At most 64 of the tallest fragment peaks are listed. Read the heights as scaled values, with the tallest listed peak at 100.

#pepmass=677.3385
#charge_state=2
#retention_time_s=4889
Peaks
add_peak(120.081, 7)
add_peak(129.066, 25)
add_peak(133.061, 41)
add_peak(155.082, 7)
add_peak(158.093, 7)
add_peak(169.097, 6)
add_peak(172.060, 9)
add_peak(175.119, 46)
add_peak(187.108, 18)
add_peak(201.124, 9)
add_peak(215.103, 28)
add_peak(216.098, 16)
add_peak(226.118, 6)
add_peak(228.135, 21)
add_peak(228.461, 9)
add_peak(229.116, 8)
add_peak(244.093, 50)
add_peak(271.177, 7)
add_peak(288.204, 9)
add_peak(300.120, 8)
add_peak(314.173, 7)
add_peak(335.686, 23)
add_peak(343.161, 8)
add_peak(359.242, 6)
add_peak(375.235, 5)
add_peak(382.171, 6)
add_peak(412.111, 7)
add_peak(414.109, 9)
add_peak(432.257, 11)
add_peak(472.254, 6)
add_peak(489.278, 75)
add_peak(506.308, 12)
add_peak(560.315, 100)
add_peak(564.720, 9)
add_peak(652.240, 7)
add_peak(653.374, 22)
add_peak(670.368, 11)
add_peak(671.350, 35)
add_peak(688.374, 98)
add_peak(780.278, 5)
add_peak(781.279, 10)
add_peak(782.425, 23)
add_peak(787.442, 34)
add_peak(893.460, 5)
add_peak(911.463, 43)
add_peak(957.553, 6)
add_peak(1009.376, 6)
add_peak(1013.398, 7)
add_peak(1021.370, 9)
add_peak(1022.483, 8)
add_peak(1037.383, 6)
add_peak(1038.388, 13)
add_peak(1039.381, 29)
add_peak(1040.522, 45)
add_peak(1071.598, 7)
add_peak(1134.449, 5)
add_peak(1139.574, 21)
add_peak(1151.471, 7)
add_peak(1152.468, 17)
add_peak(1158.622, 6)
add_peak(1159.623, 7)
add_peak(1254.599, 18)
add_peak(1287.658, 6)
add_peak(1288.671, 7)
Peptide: VDVEEEFFALR
Chance of being right: 0.99
Mods: none | Formula: C62H92N14O20 | Calculated monoisotopic mass: 1352.6612 Da | Protein: Proliferation marker protein Ki-67 (MKI67, P46013) | Protein positions: 1518-1528 | Taxon: Homo sapiens | Measured neutral mass: 1352.662 Da | Stretches of unproven order: none
Assigned peaks: 489.28 [y4-NH3] | 175.12 [y1] | 911.46 [y7] | 215.10 [b2] | 782.43 [y6] | 653.37 [y5] | 1139.57 [y9] | 187.11 [a2] | 1254.60 [y10] | 506.31 [y4] | 288.20 [y2] | 1022.48 [y8-H2O] | 158.09 [y1-NH3] | 314.17 [b3] | 271.18 [y2-NH3] | 120.08 [immonium F] | 359.24 [y3] | 893.46 [y7-H2O]

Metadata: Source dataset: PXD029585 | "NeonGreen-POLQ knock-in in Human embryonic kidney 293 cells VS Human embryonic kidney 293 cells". The sample comes from Homo sapiens. Pull-down of endogenously NeonGreen-tagged DNA polymerase theta (Polθ) from nuclear extracts of HEK-293T knock-in cells to identify its binding partners, compared with the same beads incubated in extracts of untagged parental HEK cells. The study addresses how Polθ repairs DNA double-strand breaks in mitosis and interacts with homologous recombination proteins; three independent experiments were analysed. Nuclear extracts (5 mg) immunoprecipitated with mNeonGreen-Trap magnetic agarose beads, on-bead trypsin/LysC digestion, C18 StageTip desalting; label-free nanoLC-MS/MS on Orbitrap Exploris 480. Experimental condition: strain: HEK-293T; material: nuclear extract; extract: mNeonGreen-Trap immunoprecipitation. Proteolytic enzyme: trypsin. Run on Orbitrap Exploris 480, fragmented with HCD.